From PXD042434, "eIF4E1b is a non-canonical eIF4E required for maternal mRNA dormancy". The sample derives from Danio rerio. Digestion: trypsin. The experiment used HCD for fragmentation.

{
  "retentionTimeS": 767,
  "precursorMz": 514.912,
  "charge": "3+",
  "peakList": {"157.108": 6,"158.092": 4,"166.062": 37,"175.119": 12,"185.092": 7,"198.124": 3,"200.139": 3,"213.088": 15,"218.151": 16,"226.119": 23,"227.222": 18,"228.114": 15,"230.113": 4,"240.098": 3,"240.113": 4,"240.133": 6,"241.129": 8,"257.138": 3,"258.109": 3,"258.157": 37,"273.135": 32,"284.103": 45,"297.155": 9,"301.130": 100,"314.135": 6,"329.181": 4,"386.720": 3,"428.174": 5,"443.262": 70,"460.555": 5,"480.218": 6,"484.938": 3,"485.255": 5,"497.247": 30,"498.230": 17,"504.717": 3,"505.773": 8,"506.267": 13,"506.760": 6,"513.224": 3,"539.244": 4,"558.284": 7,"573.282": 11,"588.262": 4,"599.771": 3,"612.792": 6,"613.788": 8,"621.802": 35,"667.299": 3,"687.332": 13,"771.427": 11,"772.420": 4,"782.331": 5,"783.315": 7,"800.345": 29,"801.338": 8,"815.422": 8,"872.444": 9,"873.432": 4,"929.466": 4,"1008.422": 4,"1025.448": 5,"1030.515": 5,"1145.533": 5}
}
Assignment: YHPDTNKEDPQAK
Certainty: 99%
PTMs: none; Formula: C66H99N19O24; Theoretical neutral mass: 1541.7110 Da; Share of listed intensity explained: 43%; Backbone bonds with an ion: 10 of 12; Organism: Danio rerio; Residues whose order the peaks leave open: P10-Q11, A12-K13
Fragment annotation:
301.130,b2+
443.262,y4+
621.802,y11++
273.135,a2+
218.151,y2+
687.332,y6+
573.282,y10++
297.155,internal-PQA
815.422,y7+
558.284,y5+
506.760,y9-H2O++
612.792,y11-H2O++
314.135,internal-PDT
1030.515,y9+
1145.533,y10+
460.555,y12+++
329.181,y3-NH3+
929.466,y8+
200.139,y2-H2O+